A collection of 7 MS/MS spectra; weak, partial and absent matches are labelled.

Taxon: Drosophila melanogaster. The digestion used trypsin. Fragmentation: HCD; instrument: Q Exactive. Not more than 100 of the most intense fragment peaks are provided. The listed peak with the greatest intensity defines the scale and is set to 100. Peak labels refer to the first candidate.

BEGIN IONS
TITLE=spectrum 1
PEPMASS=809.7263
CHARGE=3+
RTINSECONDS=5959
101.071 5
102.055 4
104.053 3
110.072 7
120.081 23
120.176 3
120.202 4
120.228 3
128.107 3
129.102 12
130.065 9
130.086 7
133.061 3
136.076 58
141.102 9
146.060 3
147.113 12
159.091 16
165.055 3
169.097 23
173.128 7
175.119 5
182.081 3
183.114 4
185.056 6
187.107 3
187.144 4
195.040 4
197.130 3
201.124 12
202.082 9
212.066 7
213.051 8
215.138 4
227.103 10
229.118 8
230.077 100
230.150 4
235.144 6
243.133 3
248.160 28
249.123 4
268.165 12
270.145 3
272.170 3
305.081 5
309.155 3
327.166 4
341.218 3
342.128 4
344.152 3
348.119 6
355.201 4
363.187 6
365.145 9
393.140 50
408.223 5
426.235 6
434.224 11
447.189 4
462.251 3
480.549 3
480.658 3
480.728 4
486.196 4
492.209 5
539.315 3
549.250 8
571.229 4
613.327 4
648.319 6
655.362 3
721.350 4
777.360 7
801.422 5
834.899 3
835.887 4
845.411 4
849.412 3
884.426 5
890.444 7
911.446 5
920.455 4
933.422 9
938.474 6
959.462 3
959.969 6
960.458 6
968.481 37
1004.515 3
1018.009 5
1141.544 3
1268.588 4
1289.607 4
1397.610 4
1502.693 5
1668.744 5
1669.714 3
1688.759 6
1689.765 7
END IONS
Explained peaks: [(101.071, "Imm-Q"), (102.055, "Imm-E"), (129.102, "y1-H2O"), (130.086, "y1-NH3"), (136.076, "Imm-Y"), (141.102, "PA-CO internal"), (147.113, "y1"), (169.097, "PA internal"), (187.107, "VS internal"), (197.130, "VP internal"), (201.124, "EV-CO internal"), (202.082, "a2"), (212.066, "b2-H2O"), (213.051, "b2-NH3"), (215.138, "LE-CO internal"), (229.118, "EV internal"), (230.077, "b2"), (230.150, "y2-H2O"), (243.133, "LE internal"), (248.160, "y2"), (268.165, "VPA internal"), (363.187, "y3"), (365.145, "a3"), (393.140, "b3"), (426.235, "PAVSA internal"), (434.224, "y4"), (492.209, "b4"), (539.315, "PAVSAL internal"), (549.250, "y5"), (648.319, "y6"), (777.360, "y7"), (834.899, "y15++"), (884.426, "y16++"), (890.444, "y8"), (911.446, "y17-NH3++"), (959.462, "y18-H2O++"), (959.969, "y18-NH3++"), (968.481, "y18++"), (1018.009, "y19++"), (1141.544, "b11-H2O"), (1268.588, "y11")]
Likeliest peptide: DNYVPAVSALEQDIIEVDADTK and a sodium ion in place of a proton (+21.982 Da), position not fixed by the fragments
Match probability: 0.90
Source protein: Small ribosomal subunit protein eS17 (RpS17, P17704) | Position in protein: 82-103

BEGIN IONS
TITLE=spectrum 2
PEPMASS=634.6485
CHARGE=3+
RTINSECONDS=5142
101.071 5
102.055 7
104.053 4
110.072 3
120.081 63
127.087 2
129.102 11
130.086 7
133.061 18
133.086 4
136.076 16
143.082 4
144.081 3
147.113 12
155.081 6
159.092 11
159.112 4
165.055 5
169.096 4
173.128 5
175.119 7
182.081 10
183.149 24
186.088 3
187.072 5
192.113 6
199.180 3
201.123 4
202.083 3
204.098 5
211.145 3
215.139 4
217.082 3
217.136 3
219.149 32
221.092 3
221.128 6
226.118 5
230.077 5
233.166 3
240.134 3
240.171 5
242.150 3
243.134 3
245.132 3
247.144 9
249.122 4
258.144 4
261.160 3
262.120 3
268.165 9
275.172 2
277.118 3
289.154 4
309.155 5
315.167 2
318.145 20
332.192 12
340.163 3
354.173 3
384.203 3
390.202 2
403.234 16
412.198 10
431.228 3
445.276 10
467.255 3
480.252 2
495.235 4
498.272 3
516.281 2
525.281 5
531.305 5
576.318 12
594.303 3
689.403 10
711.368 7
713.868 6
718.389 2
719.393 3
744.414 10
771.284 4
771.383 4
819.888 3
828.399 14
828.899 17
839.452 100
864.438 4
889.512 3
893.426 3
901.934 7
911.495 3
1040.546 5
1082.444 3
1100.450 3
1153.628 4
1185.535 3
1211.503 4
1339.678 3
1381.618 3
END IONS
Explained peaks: [(101.071, "Imm-Q"), (102.055, "Imm-E"), (104.053, "Imm-M"), (120.081, "Imm-F"), (129.102, "y1-H2O"), (130.086, "y1-NH3"), (147.113, "y1"), (219.149, "a2"), (247.144, "b2"), (258.144, "y2-NH3"), (275.172, "y2"), (315.167, "y3-NH3"), (332.192, "y3"), (445.276, "y4"), (576.318, "y5"), (689.403, "y6"), (713.868, "y13++"), (771.383, "y14++"), (819.888, "y15-NH3++"), (828.399, "y15++"), (828.899, "y15++ 13C"), (889.512, "y8"), (893.426, "y16-NH3++"), (901.934, "y16++"), (1040.546, "y9"), (1082.444, "b10-H2O"), (1100.450, "b10"), (1153.628, "y10"), (1339.678, "y12")]
Likeliest peptide: VFNDSGEIESIIMLGQK + a sodium ion in place of a proton (+21.982 Da) (site open)
Match probability: 0.90
Source protein: DNA-binding protein modulo (mod, P13469) | Position in protein: 439-455

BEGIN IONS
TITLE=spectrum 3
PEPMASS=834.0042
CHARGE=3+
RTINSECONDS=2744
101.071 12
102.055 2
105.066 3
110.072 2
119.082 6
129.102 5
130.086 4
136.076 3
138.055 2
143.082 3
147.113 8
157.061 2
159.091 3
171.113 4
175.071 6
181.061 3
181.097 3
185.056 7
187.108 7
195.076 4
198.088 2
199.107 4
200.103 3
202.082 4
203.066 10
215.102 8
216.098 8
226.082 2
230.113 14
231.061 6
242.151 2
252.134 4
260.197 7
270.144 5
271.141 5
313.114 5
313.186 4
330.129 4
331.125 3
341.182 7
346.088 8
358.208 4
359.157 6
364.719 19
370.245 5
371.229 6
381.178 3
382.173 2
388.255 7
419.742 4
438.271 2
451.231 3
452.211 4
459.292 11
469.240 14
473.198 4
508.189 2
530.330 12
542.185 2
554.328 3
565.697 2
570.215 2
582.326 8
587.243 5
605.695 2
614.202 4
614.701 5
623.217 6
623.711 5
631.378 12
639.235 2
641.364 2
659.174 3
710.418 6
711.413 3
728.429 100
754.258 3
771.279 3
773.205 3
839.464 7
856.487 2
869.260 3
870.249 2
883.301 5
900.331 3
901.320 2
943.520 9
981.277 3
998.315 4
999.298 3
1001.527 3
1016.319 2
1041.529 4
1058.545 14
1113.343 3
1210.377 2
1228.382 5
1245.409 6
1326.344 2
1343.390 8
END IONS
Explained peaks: [(101.071, "Imm-Q"), (102.055, "Imm-E"), (129.102, "y1-H2O"), (130.086, "y1-NH3"), (143.082, "AA internal"), (147.113, "y1"), (171.113, "PT-CO internal"), (175.071, "DS-CO internal"), (181.097, "PT-H2O internal"), (185.056, "DS-H2O internal"), (187.108, "DV-CO internal"), (198.088, "SQ-H2O internal"), (199.107, "PT internal"), (200.103, "AQ internal"), (203.066, "DS internal"), (215.102, "DV internal"), (216.098, "SQ internal"), (230.113, "b2"), (231.061, "DD internal"), (242.151, "QL internal"), (252.134, "PTA-H2O internal"), (260.197, "y2"), (270.144, "PTA internal"), (271.141, "AAQ internal"), (313.114, "DSQ-H2O internal"), (313.186, "AQL internal"), (330.129, "DDV internal"), (331.125, "DSQ internal"), (341.182, "PTAA internal"), (346.088, "DDD internal"), (359.157, "b3"), (364.719, "y7++"), (370.245, "y3-H2O"), (371.229, "y3-NH3"), (388.255, "y3"), (419.742, "y8-H2O++"), (459.292, "y4"), (469.240, "PTAAQ internal"), (473.198, "b4"), (530.330, "y5"), (570.215, "b5-NH3"), (582.326, "PTAAQL internal"), (587.243, "b5"), (631.378, "y6"), (710.418, "y7-H2O"), (728.429, "y7"), (839.464, "y8-NH3"), (856.487, "y8"), (869.260, "b7"), (900.331, "b8-H3PO4"), (943.520, "y9"), (981.277, "b8-NH3"), (998.315, "b8"), (1041.529, "y10-NH3"), (1058.545, "y10"), (1113.343, "b9"), (1245.409, "b11-H3PO4"), (1343.390, "b11")]
Likeliest peptide: TQENNS[Phospho]DEDDDVDSQPTAAQLK
Match probability: 0.98
Monoisotopic mass: 2498.9922 Da | Explained intensity: 78% | Source protein: IP09724p (Dmel\CG15877, Q9W019) | Position in protein: 114-135

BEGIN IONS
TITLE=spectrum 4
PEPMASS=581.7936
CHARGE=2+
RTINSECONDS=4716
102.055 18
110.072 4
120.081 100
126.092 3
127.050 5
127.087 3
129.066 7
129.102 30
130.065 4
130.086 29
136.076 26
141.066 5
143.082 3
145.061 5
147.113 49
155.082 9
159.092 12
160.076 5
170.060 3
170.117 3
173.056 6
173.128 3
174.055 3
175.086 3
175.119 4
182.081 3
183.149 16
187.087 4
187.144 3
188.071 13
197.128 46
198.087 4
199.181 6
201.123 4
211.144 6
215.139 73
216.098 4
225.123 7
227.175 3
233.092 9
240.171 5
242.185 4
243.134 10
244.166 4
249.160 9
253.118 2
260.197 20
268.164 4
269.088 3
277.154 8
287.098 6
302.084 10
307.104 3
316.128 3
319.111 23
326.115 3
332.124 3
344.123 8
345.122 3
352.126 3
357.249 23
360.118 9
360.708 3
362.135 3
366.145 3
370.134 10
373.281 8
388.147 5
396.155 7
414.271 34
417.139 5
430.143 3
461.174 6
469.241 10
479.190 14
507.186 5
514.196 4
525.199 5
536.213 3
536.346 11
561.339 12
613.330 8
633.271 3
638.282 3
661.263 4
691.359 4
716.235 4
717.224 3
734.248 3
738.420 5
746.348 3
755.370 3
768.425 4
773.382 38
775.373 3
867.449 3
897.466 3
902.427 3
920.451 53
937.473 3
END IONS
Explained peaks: [(102.055, "a1"), (120.081, "Imm-F"), (127.087, "GP-CO internal"), (129.102, "y1-H2O"), (130.086, "y1-NH3"), (147.113, "y1"), (155.082, "GP internal"), (183.149, "PI-CO internal"), (211.144, "PI internal"), (215.139, "a2"), (225.123, "b2-H2O"), (242.185, "y2-H2O"), (243.134, "b2"), (260.197, "y2"), (268.164, "GPI internal"), (357.249, "y3"), (360.118, "FN[Ammonia-loss]D internal"), (414.271, "y4"), (417.139, "N[Ammonia-loss]DFG internal"), (507.186, "FN[Ammonia-loss]DF internal"), (561.339, "y5"), (755.370, "y7-H2O"), (773.382, "y7"), (920.451, "y8")]
Likeliest peptide: ELFN[Ammonia-loss]DFGPIK
Match probability: 0.75

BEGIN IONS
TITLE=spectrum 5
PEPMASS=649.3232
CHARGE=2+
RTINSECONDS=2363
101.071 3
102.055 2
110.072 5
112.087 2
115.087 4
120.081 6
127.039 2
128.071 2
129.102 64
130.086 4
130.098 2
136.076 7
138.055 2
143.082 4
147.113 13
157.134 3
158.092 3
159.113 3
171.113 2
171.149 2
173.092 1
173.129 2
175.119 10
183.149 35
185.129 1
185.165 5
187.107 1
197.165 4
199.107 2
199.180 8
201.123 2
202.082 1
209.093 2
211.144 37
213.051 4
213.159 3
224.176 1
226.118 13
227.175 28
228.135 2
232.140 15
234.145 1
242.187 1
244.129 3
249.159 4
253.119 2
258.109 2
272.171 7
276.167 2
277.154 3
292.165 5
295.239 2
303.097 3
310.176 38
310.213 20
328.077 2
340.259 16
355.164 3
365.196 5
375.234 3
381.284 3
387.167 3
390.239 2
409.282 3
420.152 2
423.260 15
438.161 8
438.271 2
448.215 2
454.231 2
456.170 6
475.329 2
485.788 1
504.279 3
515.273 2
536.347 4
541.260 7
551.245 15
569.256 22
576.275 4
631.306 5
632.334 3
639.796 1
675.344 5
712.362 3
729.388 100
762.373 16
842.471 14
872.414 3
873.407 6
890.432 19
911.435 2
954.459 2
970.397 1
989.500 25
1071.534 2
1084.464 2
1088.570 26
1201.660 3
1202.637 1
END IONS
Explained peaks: [(101.071, "Imm-Q"), (102.055, "Imm-E"), (112.087, "Imm-R-NH3"), (158.092, "y1-NH3"), (175.119, "y1"), (213.051, "b2"), (276.167, "y2"), (328.077, "b3"), (365.196, "y6++"), (375.234, "y3"), (438.161, "b4-H2O"), (454.231, "N[Ammonia-loss]DKL internal"), (456.170, "b4"), (485.788, "y8++"), (504.279, "y4"), (541.260, "a5"), (551.245, "b5-H2O"), (569.256, "b5"), (632.334, "y5"), (712.362, "y6-NH3"), (729.388, "y6"), (842.471, "y7")]
Likeliest peptide: DN[Ammonia-loss]DKLPQEVTR
Match probability: 0.75

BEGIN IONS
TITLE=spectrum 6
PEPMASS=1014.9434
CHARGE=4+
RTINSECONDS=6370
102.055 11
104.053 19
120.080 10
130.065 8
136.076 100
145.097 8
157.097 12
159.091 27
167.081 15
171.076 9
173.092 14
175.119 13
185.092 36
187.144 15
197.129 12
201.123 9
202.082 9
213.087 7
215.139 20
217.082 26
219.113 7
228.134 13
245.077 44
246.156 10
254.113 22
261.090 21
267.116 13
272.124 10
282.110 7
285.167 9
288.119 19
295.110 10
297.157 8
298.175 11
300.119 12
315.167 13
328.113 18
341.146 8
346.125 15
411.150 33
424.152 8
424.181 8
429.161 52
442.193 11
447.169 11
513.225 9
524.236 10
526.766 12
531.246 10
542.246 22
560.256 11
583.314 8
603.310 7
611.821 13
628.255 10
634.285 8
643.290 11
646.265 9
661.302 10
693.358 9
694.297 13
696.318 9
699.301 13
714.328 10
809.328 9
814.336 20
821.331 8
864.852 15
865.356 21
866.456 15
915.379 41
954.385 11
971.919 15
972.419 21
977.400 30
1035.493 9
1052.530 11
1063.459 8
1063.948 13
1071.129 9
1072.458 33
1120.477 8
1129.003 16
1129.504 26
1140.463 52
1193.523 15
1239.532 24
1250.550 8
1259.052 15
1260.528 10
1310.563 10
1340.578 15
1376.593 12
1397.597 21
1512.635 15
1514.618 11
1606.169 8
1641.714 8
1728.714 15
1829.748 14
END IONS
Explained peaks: -
Likeliest peptide: unidentified

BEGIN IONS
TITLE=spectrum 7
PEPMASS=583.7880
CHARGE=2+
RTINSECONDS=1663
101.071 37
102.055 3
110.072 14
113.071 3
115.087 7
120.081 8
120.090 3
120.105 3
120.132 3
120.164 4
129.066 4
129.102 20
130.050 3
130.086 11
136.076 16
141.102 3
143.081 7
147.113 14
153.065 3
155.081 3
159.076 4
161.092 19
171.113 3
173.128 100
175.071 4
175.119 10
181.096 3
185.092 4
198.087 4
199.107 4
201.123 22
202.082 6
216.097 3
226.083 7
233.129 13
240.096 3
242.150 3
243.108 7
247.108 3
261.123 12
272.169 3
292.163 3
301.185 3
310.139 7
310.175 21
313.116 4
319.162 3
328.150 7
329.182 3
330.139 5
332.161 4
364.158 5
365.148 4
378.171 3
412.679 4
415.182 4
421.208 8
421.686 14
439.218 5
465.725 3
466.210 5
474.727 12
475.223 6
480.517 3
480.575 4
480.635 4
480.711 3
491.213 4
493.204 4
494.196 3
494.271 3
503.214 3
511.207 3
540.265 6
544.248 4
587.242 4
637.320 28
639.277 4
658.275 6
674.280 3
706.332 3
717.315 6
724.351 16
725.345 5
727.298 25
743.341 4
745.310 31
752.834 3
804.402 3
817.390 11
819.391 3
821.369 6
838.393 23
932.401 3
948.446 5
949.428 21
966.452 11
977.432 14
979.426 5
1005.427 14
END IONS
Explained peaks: [(101.071, "Imm-Q"), (102.055, "Imm-E"), (129.102, "y1-H2O"), (130.086, "y1-NH3"), (136.076, "Imm-Y"), (147.113, "y1"), (171.113, "PT-CO internal"), (173.128, "a2"), (181.096, "PT-H2O internal"), (185.092, "SP internal"), (199.107, "PT internal"), (201.123, "b2"), (202.082, "NS internal"), (242.150, "LQ internal"), (243.108, "QN internal"), (301.185, "a3"), (310.139, "PTE-H2O internal"), (310.175, "y2"), (319.162, "y5++"), (328.150, "PTE internal"), (329.182, "b3"), (330.139, "QNS internal"), (415.182, "SPTE internal"), (421.208, "y3-H2O"), (439.218, "y3"), (474.727, "y8-H2O++"), (491.213, "PTEY internal"), (540.265, "y4"), (637.320, "y5"), (724.351, "y6"), (821.369, "y7-NH3"), (838.393, "y7"), (948.446, "y8-H2O"), (949.428, "y8-NH3"), (966.452, "y8")]
Likeliest peptide: SLQNSPTEYK
Match probability: 0.99
Monoisotopic mass: 1165.5615 Da | Explained intensity: 54% | Source protein: Protein Rae1 (Rae1, Q9W2E7) | Position in protein: 178-187